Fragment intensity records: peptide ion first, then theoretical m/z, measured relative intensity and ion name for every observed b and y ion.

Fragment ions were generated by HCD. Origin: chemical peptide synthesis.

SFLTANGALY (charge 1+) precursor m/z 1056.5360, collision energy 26
[235.11,193] = b2
[295.17,114] = y2
[348.19,216] = b3
[449.24,238] = b4
[520.28,250] = b5
[537.27,216] = y5
[608.30,227] = y6
[634.32,261] = b6
[691.34,500] = b7
[709.35,340] = y7
[762.38,999] = b8
[822.44,182] = y8
[875.46,704] = b9

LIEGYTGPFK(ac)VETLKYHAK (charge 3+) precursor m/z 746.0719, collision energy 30
[147.11,200] = y1
[218.15,150] = y2
[227.18,879] = b2
[355.21,200] = y3
[356.22,120] = b3
[413.24,130] = b4
[518.27,250] = y4
[629.86,120] = y10^2+
[646.37,240] = y5
[703.40,60] = y11^2+
[751.92,639] = y12^2+
[780.43,999] = y13^2+
[830.96,799] = y14^2+
[860.50,200] = y7
[912.49,180] = y15^2+
[941.00,699] = y16^2+
[941.50,689] = b16^2+
[989.54,430] = y8
[1005.52,979] = y17^2+
[1062.06,50] = y18^2+
[1088.61,420] = y9
[1258.72,160] = y10
[1502.84,110] = y12
[1559.86,50] = y13

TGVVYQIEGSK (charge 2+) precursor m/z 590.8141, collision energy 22
[147.11,30] = y1
[159.08,190] = b2
[234.14,20] = y2
[258.14,999] = b3
[291.17,150] = y3
[357.21,410] = b4
[412.71,30] = y7^2+
[420.21,110] = y4
[462.25,80] = y8^2+
[511.78,170] = y9^2+
[520.28,90] = b5
[533.29,130] = y5
[540.29,30] = y10^2+
[648.34,40] = b6
[661.35,260] = y6
[761.42,30] = b7
[824.41,969] = y7
[890.46,40] = b8
[923.48,789] = y8
[1022.55,70] = y9
[1079.57,30] = y10

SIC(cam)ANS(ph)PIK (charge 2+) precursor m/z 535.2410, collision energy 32
[147.11,749] = y1
[201.12,529] = b2
[357.25,659] = y3
[361.15,160] = b3
[435.18,340] = y7^2+
[638.29,140] = y5
[709.33,569] = y6
[869.36,999] = y7

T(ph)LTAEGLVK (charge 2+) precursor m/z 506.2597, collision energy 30
[147.11,999] = y1
[246.18,300] = y2
[416.29,260] = y4
[545.33,509] = y5
[616.37,450] = y6
[717.41,829] = y7
[830.50,150] = y8

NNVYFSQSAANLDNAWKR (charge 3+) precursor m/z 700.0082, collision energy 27
[175.12,45] = y1
[229.09,601] = b2
[303.21,23] = y2
[328.16,397] = b3
[491.22,34] = b4
[579.80,34] = y10^2+
[623.32,68] = y11^2+
[674.37,68] = y5
[687.35,68] = y12^2+
[730.87,363] = y13^2+
[789.40,57] = y6
[804.40,568] = y14^2+
[885.93,999] = y15^2+
[902.48,34] = y7
[935.47,307] = y16^2+
[992.49,23] = y17^2+
[1016.53,68] = y8
[1087.56,91] = y9
[1158.60,45] = y10
[1245.63,45] = y11

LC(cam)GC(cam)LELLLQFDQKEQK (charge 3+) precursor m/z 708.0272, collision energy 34
[147.11,310] = y1
[274.12,829] = b2
[275.17,260] = y2
[330.69,20] = y5^2+
[331.14,440] = b3
[388.20,40] = y6^2+
[404.21,230] = y3
[461.74,90] = y7^2+
[491.17,240] = b4
[525.76,60] = y8^2+
[532.31,360] = y4
[582.31,210] = y9^2+
[604.26,90] = b5
[638.85,150] = y10^2+
[660.37,500] = y5
[695.39,190] = y11^2+
[733.30,639] = b6
[759.91,170] = y12^2+
[775.39,579] = y6
[816.45,190] = y13^2+
[846.38,509] = b7
[896.47,80] = y14^2+
[922.46,999] = y7
[924.98,360] = y15^2+
[959.47,200] = b8
[1005.00,240] = y16^2+
[1050.52,649] = y8
[1163.61,939] = y9
[1276.69,460] = y10
[1389.77,290] = y11
[1518.82,160] = y12
[1631.90,40] = y13

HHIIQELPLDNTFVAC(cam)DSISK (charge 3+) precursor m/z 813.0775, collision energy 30
[147.11,50] = y1
[234.14,170] = y2
[251.15,30] = b4^2+
[275.13,320] = b2
[315.18,120] = b5^2+
[379.70,240] = b6^2+
[388.21,180] = b3
[434.26,160] = y4
[436.24,170] = b7^2+
[440.22,180] = y8^2+
[484.77,60] = b8^2+
[501.29,180] = b4
[549.29,120] = y5
[629.35,170] = b5
[655.85,40] = b11^2+
[706.37,120] = b12^2+
[709.32,270] = y6
[758.39,659] = b6
[780.36,709] = y7
[783.88,130] = y14^2+
[871.48,999] = b7
[879.42,559] = y8
[1026.49,420] = y9
[1081.62,110] = b9
[1127.54,50] = y10
[1196.64,60] = b10
[1241.58,70] = y11
[1356.61,50] = y12
[1566.75,50] = y14

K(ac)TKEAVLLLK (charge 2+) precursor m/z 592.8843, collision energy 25
[147.11,729] = y1
[260.20,619] = y2
[272.16,320] = b2
[373.28,220] = y3
[400.26,100] = b3
[406.75,240] = b7^2+
[457.31,160] = y8^2+
[463.29,509] = b8^2+
[486.36,120] = y4
[507.83,100] = y9^2+
[519.83,140] = b9^2+
[529.30,110] = b4
[600.34,50] = b5
[656.47,120] = y6
[699.40,180] = b6
[785.51,230] = y7
[812.49,599] = b7
[913.61,420] = y8
[925.57,999] = b8
[1014.66,170] = y9
[1038.66,669] = b9

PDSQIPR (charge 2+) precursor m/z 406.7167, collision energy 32
[175.12,80] = y1
[213.09,230] = b2
[272.17,230] = y2
[300.12,50] = b3
[385.26,80] = y3
[428.18,40] = b4
[513.31,90] = y4
[600.35,669] = y5
[715.37,999] = y6

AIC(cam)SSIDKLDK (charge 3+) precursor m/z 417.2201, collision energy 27
[147.11,90] = y1
[185.13,130] = b2
[262.14,70] = y2
[345.16,20] = b3
[366.22,10] = y6^2+
[375.22,50] = y3
[409.73,40] = y7^2+
[453.25,140] = y8^2+
[503.32,80] = y4
[533.27,999] = y9^2+
[589.81,60] = y10^2+
[618.35,110] = y5
[731.43,70] = y6
[818.46,180] = y7
[905.49,100] = y8

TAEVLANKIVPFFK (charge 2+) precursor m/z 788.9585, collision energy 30
[147.11,90] = y1
[173.09,210] = b2
[294.18,170] = y2
[302.13,609] = b3
[401.20,300] = b4
[441.25,80] = y3
[514.29,140] = b5
[532.32,30] = y9^2+
[538.30,999] = y4
[585.32,90] = b6
[588.86,40] = y10^2+
[637.37,260] = y5
[750.45,200] = y6
[827.46,80] = b8
[940.55,90] = b9
[992.59,280] = y8
[1039.61,150] = b10
[1063.63,470] = y9
[1176.71,370] = y10
[1275.78,100] = y11
[1404.82,40] = y12

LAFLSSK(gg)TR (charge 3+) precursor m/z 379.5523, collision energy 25
[175.12,40] = y1
[185.13,260] = b2
[259.66,10] = y3^2+
[276.17,140] = y2
[303.17,40] = y4^2+
[332.20,150] = b3
[346.69,90] = y5^2+
[403.23,110] = y6^2+
[445.28,20] = b4
[476.76,70] = y7^2+
[512.28,60] = y8^2+
[518.30,110] = y3
[605.34,260] = y4
[692.37,999] = y5
[805.45,270] = y6